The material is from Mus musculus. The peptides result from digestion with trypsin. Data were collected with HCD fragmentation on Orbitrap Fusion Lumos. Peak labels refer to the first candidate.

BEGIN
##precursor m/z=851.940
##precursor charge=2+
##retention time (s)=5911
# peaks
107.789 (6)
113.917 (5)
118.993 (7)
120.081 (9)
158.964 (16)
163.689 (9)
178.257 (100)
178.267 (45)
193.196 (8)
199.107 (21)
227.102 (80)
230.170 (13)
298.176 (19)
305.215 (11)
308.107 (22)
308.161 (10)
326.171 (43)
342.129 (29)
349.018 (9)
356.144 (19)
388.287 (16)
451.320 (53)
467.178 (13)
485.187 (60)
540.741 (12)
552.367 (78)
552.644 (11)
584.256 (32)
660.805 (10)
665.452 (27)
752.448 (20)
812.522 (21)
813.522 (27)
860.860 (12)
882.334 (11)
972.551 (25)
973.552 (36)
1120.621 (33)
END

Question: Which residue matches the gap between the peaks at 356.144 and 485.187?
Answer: Difference 129.043, in line with glutamate (E) (residue mass 129.043).

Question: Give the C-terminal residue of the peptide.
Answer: K = lysine.

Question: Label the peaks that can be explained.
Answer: 451.320: y1, 552.367: y2, 665.452: y3, 812.522: y4, 972.551: y5, 356.144: b3, 485.187: b4, 584.256: b5, 467.178: b4-H2O, 308.161: int(PEV-H2O), 326.171: int(PEV), 342.129: int(DPE), 120.081: imm(F), 305.215: intact tag

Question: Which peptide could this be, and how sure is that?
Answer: (+42.01)-TDPEVFC(+57.02)FITK(+304.21) - 0.99